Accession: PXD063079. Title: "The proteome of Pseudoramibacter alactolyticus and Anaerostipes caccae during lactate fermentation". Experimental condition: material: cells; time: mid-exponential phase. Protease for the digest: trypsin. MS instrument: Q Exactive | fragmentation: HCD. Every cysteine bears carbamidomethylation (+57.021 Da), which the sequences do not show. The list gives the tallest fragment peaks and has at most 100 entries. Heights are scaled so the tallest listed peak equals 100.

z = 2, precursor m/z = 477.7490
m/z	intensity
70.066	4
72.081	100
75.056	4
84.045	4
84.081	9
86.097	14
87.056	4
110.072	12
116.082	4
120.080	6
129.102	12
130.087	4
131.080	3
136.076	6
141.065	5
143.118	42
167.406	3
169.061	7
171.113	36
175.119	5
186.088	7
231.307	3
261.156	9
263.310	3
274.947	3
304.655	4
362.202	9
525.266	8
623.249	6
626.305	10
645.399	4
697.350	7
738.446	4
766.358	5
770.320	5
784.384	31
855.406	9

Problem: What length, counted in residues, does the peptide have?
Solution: It has 10 residues.

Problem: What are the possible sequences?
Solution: {"VASATYTGGK": "very strong"}

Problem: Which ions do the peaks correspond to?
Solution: 72.081 -> imm V, 84.081 -> imm K-NH3, 129.102 -> y1-H2O, 130.087 -> y1-NH3, 136.076 -> imm Y, 143.118 -> a2, 171.113 -> b2, 261.156 -> y3, 304.655 -> y6-H2O 2+, 362.202 -> y4, 525.266 -> y5, 626.305 -> y6, 697.350 -> y7, 766.358 -> y8-H2O, 784.384 -> y8, 855.406 -> y9

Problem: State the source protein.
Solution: Glutamate dehydrogenase (HMP0721_0785, E6MFM4, Pseudoramibacter alactolyticus), residues 295 to 304.

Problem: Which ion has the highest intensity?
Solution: m/z 72.081 is assigned as imm V, that is, the immonium ion of valine.